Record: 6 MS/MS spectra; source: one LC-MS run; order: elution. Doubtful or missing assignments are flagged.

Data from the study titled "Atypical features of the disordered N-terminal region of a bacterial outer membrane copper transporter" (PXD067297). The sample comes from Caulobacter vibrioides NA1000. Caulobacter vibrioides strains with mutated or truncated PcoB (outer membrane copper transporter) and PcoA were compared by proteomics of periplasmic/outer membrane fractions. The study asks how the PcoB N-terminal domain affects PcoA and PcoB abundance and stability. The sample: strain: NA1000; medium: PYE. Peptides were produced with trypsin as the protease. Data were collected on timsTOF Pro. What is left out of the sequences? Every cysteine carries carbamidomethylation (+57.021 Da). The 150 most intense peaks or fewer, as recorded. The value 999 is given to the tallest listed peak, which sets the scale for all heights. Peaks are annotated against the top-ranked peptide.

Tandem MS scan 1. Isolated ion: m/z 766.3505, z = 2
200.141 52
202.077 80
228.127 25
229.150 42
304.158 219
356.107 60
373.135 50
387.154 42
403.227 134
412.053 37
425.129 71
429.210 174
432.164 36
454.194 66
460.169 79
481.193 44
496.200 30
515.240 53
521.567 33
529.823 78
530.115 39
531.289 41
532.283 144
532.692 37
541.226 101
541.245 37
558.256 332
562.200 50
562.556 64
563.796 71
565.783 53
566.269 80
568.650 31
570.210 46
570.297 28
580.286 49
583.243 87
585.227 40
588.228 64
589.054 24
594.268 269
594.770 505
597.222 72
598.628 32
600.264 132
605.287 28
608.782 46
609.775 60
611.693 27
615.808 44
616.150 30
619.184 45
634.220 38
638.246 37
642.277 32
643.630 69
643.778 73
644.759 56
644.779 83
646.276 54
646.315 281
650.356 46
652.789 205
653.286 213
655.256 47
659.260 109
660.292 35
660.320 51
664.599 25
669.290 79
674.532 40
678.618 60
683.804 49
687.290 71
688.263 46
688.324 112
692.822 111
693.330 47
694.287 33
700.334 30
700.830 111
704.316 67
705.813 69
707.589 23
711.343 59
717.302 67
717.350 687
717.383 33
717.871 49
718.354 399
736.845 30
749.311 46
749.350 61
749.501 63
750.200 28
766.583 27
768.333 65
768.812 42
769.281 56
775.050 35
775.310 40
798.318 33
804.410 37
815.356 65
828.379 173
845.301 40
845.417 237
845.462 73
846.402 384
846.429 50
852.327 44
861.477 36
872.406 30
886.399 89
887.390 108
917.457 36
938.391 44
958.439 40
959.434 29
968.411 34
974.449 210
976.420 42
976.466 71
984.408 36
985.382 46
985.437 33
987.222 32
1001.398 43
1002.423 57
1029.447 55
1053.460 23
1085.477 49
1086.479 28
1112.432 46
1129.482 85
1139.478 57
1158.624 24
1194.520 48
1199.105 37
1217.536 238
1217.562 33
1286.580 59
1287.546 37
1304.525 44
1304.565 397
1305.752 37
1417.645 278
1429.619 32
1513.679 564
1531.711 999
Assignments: 304.158 y_2; 403.227 y_3; 531.289 y_4; 646.315 y_5; 717.350 y_6; 845.417 y_7; 974.449 y_8; 1217.536 y_10; 1304.565 y_11; 652.789 y_11++; 1417.645 y_12; 429.210 b_4; 558.256 b_5; 687.290 b_6; 815.356 b_7; 886.399 b_8; 1001.398 b_9; 1129.482 b_10; 692.822 b_12++; 700.334 y_6-NH3; 828.379 y_7-NH3; 1085.477 y_9-H2O; 600.264 y_10-H2O++; 1286.580 y_11-H2O; 1287.546 y_11-NH3; 643.778 y_11-H2O++; 700.830 y_12-NH3++; 541.226 b_5-NH3; 669.290 b_6-H2O; 798.318 b_7-NH3; 1112.432 b_10-NH3; 200.141 a_2; 373.135 int(NEE); 460.169 int(SNEE); 653.286 y_11++ iso1; 693.330 b_12++ iso1; 718.354 y_6 iso1; 1086.479 y_9-H2O iso1
Peptide: NLSNEEQADQVRE (near certain)
Elemental formula: C60H98N20O27
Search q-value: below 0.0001
Organism: Caulobacter vibrioides
Precursor neutral mass: 1530.686 Da
Order not fixed by the main ion series: none

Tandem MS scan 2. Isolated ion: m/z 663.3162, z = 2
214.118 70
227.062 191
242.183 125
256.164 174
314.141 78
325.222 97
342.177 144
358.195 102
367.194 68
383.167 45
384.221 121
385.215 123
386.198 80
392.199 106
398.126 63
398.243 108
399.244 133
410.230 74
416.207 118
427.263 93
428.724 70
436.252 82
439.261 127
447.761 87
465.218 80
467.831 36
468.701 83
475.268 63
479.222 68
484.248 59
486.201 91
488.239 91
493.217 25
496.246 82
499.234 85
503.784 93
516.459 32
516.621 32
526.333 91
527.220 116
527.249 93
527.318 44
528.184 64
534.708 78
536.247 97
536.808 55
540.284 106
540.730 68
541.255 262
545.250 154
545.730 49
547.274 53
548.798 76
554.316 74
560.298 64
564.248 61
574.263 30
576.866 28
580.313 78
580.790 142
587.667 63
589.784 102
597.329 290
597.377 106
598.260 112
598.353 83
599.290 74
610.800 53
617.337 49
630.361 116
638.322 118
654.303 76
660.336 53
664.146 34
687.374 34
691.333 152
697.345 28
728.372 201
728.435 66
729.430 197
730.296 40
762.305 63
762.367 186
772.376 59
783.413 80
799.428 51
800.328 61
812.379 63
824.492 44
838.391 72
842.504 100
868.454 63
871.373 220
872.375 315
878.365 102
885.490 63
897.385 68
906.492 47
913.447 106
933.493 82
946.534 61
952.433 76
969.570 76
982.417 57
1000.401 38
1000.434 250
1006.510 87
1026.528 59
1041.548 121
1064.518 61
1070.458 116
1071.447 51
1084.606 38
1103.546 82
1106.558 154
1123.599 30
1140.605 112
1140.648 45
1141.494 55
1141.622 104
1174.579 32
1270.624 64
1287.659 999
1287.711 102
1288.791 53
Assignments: 527.220 y_4; 598.260 y_5; 800.328 y_7; 871.373 y_8; 1070.458 y_10; 1141.494 y_11; 256.164 b_3; 597.329 b_7; 728.372 b_8; 913.447 b_10; 1041.548 b_11; 1140.605 b_12; 982.417 y_9-NH3; 580.313 b_7-NH3; 1123.599 b_12-NH3; 654.303 precursor-H2O++
Peptide: LAAAQAAMANKVE plus a potassium ion in place of a proton (+37.956 Da), site not determined (very likely)
Organism: Caulobacter vibrioides
Precursor neutral mass: 1324.618 Da

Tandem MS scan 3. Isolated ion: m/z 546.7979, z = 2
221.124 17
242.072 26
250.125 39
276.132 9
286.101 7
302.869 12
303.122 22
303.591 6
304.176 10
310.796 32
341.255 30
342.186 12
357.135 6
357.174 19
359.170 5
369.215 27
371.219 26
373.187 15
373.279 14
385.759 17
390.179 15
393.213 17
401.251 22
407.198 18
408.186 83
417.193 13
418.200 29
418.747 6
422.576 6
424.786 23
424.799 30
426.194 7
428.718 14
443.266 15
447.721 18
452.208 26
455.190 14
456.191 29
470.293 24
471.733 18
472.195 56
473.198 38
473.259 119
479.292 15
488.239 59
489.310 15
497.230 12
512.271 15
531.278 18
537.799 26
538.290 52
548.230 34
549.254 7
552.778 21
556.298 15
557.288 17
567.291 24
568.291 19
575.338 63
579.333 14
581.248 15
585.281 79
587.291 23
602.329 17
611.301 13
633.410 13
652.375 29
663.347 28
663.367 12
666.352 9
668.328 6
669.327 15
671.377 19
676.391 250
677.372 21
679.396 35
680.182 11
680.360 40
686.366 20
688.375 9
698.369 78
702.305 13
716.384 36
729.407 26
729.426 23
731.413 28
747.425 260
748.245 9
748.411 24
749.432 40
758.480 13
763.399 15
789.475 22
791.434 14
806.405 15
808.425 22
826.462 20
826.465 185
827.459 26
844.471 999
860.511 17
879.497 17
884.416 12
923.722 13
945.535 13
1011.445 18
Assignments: 373.279 y_3; 575.338 y_5; 676.391 y_6; 747.425 y_7; 844.471 y_8; 945.535 y_9; 473.259 y_9++; 470.293 y_4-H2O; 729.407 y_7-H2O; 826.465 y_8-H2O; 827.459 y_8-NH3; 587.291 b_6-H2O; 702.305 b_7-H2O; 221.124 a_2; 537.799 precursor-H2O++; 538.290 precursor-NH3++; 357.174 int(PATS); 417.193 int(TSDL); 585.281 int(PATSDL)
Peptide: FTPATSDLLK (near certain)
Elemental formula: C50H81N11O16
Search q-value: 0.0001
Organism: Caulobacter vibrioides
Precursor neutral mass: 1091.581 Da
Order not fixed by the main ion series: S6-D7, L8-K10

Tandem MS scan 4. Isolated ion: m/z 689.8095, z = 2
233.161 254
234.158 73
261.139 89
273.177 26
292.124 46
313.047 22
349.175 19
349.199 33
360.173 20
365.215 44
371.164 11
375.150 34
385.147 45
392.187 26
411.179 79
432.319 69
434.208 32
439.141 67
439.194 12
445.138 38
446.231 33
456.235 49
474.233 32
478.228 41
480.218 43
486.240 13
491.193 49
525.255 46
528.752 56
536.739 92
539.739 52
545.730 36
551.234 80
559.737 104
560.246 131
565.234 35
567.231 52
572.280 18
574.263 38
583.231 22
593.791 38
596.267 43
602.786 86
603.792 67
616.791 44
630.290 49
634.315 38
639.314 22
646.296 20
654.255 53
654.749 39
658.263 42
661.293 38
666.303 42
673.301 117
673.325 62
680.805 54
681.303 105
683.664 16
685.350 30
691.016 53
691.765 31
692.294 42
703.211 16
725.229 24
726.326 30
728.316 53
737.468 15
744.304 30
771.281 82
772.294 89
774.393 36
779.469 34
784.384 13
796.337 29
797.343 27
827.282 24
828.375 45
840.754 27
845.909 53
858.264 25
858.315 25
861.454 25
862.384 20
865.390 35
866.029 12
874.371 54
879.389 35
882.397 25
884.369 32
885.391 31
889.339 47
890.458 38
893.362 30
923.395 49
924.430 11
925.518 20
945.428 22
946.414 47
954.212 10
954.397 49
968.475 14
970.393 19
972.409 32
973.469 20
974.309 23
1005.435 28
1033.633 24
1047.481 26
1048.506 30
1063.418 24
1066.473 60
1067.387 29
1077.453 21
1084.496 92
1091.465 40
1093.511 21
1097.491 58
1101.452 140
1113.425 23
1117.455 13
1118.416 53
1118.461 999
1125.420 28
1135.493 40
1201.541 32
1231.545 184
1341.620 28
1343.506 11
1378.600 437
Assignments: -
Peptide: no peptide assigned
Precursor neutral mass: 1377.604 Da

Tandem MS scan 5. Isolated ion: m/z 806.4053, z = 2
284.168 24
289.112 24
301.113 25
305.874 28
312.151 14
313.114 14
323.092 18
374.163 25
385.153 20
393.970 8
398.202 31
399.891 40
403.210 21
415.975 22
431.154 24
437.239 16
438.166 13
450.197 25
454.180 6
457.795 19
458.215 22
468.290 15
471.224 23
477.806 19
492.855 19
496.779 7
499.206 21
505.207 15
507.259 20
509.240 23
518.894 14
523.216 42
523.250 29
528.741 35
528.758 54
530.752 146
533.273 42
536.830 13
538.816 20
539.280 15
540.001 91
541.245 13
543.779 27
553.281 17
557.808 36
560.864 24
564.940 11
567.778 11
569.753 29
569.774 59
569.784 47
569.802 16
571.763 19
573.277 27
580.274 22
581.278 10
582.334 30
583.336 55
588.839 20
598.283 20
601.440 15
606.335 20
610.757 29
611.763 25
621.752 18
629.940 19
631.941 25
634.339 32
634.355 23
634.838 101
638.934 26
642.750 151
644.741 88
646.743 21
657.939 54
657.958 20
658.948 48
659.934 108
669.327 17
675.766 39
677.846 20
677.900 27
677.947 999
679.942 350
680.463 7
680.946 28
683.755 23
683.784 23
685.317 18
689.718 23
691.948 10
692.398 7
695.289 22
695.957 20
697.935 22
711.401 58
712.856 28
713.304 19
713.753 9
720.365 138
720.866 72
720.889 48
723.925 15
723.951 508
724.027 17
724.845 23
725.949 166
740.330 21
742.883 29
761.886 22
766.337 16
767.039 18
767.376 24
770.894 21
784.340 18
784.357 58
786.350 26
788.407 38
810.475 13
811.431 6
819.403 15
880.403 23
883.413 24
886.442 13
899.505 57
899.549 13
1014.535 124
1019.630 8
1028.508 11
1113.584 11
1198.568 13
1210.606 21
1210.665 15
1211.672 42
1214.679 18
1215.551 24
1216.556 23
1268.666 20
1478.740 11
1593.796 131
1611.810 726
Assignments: 284.168 y_2; 468.290 y_4; 582.334 y_5; 899.505 y_8; 1014.535 y_9; 1113.584 y_10; 1210.665 y_11; 634.339 y_12++; 720.365 y_14++; 770.894 y_15++; 499.206 b_6; 598.283 b_7; 713.304 b_8; 784.340 b_9; 883.413 b_10; 1215.551 b_13; 811.431 y_7-NH3; 761.886 y_15-H2O++; 580.274 b_7-H2O; 695.289 b_8-H2O; 766.337 b_9-H2O; 724.845 b_15-NH3++; 685.317 a_8; 1611.810 precursor; 581.278 b_7-H2O iso1; 720.866 y_14++ iso1; 1216.556 b_13 iso1
Peptide: ATGDGPVDAVFNAIHK (very likely)
Elemental formula: C71H110N20O23
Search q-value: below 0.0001
Organism: Caulobacter vibrioides
Precursor neutral mass: 1610.796 Da
Order not fixed by the main ion series: G3-D4, H15-K16

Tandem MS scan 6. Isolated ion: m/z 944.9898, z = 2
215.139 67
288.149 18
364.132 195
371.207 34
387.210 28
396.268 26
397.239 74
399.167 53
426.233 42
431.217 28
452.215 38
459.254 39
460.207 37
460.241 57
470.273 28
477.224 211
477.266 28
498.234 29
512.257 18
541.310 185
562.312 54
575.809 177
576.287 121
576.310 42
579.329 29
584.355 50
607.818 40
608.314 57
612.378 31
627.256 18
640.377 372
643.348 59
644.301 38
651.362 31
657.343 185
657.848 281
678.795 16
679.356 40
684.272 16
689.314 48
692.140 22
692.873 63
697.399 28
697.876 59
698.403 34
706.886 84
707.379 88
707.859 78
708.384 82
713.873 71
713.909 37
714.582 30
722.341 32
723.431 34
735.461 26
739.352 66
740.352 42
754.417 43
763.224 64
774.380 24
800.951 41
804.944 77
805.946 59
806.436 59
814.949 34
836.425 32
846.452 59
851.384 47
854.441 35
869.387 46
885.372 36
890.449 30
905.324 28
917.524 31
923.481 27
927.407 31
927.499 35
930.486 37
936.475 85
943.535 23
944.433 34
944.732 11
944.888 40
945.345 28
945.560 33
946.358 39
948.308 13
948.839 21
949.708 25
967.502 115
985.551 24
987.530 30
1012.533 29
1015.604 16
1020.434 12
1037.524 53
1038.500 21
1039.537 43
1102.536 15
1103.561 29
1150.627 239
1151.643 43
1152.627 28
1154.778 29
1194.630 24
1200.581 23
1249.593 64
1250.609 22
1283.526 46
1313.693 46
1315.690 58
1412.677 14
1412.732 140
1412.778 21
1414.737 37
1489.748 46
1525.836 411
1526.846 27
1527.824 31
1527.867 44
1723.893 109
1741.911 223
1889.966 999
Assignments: 364.132 y_3; 477.224 y_4; 576.287 y_5; 739.352 y_6; 923.481 y_8; 1249.593 y_12; 371.207 b_3; 470.273 b_4; 541.310 b_5; 640.377 b_6; 697.399 b_7; 1037.524 b_11; 1150.627 b_12; 575.809 b_12++; 1313.693 b_13; 657.343 b_13++; 1412.732 b_14; 706.886 b_14++; 1525.836 b_15; 1741.911 b_17; 697.876 b_14-H2O++; 754.417 b_15-H2O++; 804.944 b_16-H2O++; 1723.893 b_17-H2O; 612.378 a_6; 936.475 precursor-NH3++; 215.139 int(LT); 576.310 b_12++ iso1; 657.848 b_13++ iso1; 740.352 y_6 iso1; 1526.846 b_15 iso1
Peptide: VRDVAVGPDGAIYVLTDE (near certain)
Elemental formula: C83H133N21O29
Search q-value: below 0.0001
Organism: Caulobacter vibrioides
Precursor neutral mass: 1887.965 Da
Order not fixed by the main ion series: V1-D3, P8-G10, T16-D17